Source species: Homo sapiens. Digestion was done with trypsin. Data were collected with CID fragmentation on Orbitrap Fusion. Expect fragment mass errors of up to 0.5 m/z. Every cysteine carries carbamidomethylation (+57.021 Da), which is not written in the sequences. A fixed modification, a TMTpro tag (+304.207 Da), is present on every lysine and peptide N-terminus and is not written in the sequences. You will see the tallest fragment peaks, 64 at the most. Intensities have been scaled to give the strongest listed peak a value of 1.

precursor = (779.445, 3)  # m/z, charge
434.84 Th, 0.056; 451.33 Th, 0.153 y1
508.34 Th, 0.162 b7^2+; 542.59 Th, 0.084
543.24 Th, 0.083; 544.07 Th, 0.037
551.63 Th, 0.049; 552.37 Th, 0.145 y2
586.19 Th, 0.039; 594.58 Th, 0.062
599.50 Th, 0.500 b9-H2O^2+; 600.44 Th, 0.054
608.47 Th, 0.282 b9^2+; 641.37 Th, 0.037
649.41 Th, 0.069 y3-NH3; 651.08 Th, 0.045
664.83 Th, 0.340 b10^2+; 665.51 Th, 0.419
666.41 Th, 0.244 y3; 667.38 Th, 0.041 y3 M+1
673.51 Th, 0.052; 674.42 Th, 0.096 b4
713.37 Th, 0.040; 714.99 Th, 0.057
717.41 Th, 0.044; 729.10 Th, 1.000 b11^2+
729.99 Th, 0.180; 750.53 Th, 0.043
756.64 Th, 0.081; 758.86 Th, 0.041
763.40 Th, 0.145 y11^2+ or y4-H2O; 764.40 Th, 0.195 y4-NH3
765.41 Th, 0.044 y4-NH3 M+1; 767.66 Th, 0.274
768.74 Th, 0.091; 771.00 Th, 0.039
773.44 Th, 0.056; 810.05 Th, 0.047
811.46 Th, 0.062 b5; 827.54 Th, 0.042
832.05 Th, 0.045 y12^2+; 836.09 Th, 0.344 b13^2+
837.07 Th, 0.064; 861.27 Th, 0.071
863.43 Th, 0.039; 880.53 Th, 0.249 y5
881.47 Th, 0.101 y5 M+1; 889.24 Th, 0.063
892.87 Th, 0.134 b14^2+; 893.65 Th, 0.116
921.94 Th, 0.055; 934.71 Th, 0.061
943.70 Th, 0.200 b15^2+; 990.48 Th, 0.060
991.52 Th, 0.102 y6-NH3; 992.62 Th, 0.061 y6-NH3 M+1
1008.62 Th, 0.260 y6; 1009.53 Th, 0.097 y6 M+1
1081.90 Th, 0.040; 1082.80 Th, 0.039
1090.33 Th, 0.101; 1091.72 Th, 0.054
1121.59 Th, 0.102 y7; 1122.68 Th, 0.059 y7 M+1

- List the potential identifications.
  INAAHGFSLIQVDNTK
P(correct): 99%

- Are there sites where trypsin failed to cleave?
  Missed cleavages: none.

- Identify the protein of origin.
  Target of rapamycin complex 2 subunit MAPKAP1 (MAPKAP1, Q9BPZ7), residues 283 to 298.

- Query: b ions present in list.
  b4, b5, b7, b9, b10, b11, b13, b14 and b15.

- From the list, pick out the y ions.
  y1, y2, y3, y5, y6, y7 and y12.